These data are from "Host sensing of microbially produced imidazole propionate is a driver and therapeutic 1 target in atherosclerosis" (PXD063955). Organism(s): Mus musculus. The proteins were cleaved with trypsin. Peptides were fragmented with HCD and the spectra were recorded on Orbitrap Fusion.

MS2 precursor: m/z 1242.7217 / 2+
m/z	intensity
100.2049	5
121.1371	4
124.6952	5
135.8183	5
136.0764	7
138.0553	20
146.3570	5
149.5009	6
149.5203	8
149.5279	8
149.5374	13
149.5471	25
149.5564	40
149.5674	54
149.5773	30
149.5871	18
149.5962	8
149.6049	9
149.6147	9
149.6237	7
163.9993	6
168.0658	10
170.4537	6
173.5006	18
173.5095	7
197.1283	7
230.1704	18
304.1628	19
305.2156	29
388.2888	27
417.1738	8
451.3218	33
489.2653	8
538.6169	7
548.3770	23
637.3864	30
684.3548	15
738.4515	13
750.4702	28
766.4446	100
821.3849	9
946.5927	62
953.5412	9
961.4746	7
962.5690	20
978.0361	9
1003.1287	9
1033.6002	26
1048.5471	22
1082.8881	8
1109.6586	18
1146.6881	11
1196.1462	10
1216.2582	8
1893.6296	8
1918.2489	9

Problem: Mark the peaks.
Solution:
451.3218: y1 +K[TMTpro]
637.3864: y3 +GE
750.4702: y4 +L
946.5927: y6 +PV
1109.6586: y7 +Y
766.4446: b4
962.5690: b6 +PV
1033.6002: b7 +A
1146.6881: b8 +I
738.4515: a4
136.0764: Y immonium
305.2156: intact tag

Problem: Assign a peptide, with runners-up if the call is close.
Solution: [Acetyl]-AGYK[TMTpro]PVAIQTYPVLGEK[TMTpro] 99%

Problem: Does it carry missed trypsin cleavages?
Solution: Count: 0.

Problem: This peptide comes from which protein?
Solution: U3 small nucleolar RNA-associated protein 15 homolog (Utp15, Q8C7V3), residues 2 to 18.

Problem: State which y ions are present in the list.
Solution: y1, y3, y4, y6 and y7.

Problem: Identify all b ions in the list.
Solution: b4, b6, b7 and b8.